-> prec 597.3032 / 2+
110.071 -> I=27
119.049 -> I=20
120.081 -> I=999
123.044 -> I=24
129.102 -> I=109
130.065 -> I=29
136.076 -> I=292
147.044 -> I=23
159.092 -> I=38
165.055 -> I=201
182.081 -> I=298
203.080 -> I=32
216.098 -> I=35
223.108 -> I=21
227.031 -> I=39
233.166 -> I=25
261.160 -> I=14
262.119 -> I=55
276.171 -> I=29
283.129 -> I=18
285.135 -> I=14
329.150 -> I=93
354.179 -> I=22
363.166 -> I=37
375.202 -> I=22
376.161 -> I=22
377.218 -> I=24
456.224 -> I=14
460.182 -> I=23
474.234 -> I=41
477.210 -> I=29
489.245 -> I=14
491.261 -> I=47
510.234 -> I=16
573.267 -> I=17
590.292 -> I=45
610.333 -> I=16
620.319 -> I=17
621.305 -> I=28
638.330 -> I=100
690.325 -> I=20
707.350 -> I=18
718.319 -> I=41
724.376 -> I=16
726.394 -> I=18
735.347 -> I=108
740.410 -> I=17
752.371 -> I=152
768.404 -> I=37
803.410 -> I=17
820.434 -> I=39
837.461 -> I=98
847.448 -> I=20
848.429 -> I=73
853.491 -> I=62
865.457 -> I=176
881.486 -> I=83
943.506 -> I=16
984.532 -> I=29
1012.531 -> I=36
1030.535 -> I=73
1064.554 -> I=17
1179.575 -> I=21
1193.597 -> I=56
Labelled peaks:
m/z 120.08: immonium F
m/z 182.08: y1
m/z 136.08: immonium Y
m/z 865.46: b7
m/z 752.37: b6
m/z 735.35: b6-NH3
m/z 638.33: b5
m/z 837.46: a7
m/z 329.15: y2
m/z 848.43: b7-NH3
m/z 1193.60: parent
m/z 262.12: int(NF)
m/z 491.26: b4
m/z 474.23: b4-NH3
m/z 363.17: int(FTN)
m/z 1012.53: b8
m/z 216.10: int(TN)
m/z 477.21: int(TNFN)
m/z 276.17: b2
m/z 984.53: a8
m/z 621.31: b5-NH3
m/z 233.17: int(LF-CO)
m/z 377.22: b3
m/z 376.16: int(NFN)
m/z 375.20: int(FNL)
m/z 847.45: b7-H2O
m/z 620.32: b5-H2O
m/z 510.23: int(FTNF)
m/z 610.33: a5
m/z 724.38: a6
m/z 489.25: int(NFNL)
m/z 261.16: int(LF)
What it could be:
  KFTNFNLFY, 99%
Monoisotopic mass: 1192.5917 Da
Protein match: Acyloxyacyl hydrolase (AOAH, P28039)
Protein positions: 492-500
Taxon: Homo sapiens
Neutral mass: 1192.592 Da

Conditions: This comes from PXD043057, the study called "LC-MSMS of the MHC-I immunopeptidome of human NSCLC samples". Sample species: Homo sapiens. Sample details: material: lung tumor tissue; clinical group: non-small cell lung carcinoma; extract: MHC class I immunoprecipitation (W6/32), eluted peptides. These are peptides measured without any protease digest. Tandem mass spectra were obtained on orbitrap.